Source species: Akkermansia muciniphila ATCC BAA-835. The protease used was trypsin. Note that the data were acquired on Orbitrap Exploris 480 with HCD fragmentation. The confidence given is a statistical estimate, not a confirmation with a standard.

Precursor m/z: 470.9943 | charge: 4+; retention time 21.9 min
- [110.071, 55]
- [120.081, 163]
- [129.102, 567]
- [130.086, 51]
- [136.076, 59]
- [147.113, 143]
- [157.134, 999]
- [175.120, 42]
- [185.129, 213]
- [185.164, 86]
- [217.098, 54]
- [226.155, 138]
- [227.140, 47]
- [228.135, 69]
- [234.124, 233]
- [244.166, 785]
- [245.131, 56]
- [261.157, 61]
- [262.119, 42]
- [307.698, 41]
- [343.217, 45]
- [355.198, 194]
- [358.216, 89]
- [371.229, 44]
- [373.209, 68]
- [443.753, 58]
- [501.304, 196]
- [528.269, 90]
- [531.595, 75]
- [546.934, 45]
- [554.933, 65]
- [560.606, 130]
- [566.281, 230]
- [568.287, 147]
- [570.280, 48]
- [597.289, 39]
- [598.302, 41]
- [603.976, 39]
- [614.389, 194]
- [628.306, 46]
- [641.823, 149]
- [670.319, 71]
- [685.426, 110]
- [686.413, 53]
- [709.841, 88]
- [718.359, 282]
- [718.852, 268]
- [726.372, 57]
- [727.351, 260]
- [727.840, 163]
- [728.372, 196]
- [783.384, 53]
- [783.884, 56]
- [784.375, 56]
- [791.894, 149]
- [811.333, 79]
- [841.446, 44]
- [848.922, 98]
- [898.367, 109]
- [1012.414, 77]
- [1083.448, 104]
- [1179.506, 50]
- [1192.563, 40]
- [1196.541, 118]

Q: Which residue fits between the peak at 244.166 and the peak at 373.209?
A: Difference 129.043, in line with glutamate (E) (residue mass 129.043).

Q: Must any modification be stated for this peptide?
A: Nope.

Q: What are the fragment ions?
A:
147.113: y1 +K
244.166: y2 +P
373.209: y3 +E
501.304: y4 +K
614.389: y5 +L
307.698: y5^2+
685.426: y6 +A
343.217: y6^2+
443.753: y8^2+ +SN
718.359: y12^2+
791.894: y13^2+ +F
528.269: y13^3+
848.922: y14^2+ +N
566.281: y14^3+
603.976: y15^3+ +L
185.129: b2 +AL
1196.541: b10
129.102: y1-H2O
130.086: y1-NH3
226.155: y2-H2O
227.140: y2-NH3
355.198: y3-H2O
709.841: y12-NH3^2+
783.384: y13-NH3^2+
1179.506: b10-NH3
157.134: a2
228.135: internal LN
234.124: internal NF-CO
262.119: internal NF
371.229: internal LKE
120.081: imm. F
136.076: imm. Y
783.884: y13-NH3^2+ 13C

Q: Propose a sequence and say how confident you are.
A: ALNFYRDDSNALKEPK [near certain]

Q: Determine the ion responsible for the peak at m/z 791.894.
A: What appears at m/z 791.894 is y13^2+, namely the last 13 residues (FYRDDSNALKEPK), charge 2+.

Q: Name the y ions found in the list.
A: y1, y2, y3, y4, y5, y6, y8, y12, y13, y14 and y15.